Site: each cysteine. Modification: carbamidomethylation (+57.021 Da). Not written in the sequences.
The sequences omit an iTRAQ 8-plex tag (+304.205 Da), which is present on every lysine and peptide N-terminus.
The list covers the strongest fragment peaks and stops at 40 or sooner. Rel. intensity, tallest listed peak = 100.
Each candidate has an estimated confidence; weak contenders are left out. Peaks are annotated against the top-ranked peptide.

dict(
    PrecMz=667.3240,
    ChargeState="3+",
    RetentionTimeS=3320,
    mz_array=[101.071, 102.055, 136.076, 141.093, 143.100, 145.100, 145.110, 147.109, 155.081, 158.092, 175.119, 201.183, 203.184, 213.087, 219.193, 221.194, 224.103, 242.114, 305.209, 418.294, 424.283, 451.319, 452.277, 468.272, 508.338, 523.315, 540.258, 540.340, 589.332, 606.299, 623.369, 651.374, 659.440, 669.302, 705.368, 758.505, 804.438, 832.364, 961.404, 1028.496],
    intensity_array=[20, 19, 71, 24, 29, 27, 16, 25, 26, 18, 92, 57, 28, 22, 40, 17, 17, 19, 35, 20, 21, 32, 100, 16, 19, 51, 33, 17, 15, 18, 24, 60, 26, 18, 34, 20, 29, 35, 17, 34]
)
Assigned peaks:
175.12,y1
540.26,y4
669.30,y5
832.36,y6
961.40,y7
452.28,b1
523.32,b2
651.37,b3
158.09,y1-NH3
424.28,a1
155.08,int PG
224.10,int PGS-H2O
242.11,int PGS
101.07,imm. Q
102.06,imm. E
136.08,imm. Y
305.21,tag ion
Possible peptides:
- FAQPGSFEYEYAMR	0.99
Mods: only the fixed ones | Theoretical neutral mass: 1998.9453 Da | Precursor error: +2.5 ppm | Intensity explained: 53% | Bonds covered: 8 of 13 | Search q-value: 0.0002 | Protein match: Non-POU domain-containing octamer-binding protein (NONO, Q15233) | Order taken from the database: P4-F7, Y11-M13

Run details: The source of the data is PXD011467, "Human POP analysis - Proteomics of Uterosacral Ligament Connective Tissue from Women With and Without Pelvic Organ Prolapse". Source organism: Homo sapiens. Sample details: material: uterosacral ligament connective tissue. Digestion protease: trypsin. Spectra were acquired on Q Exactive.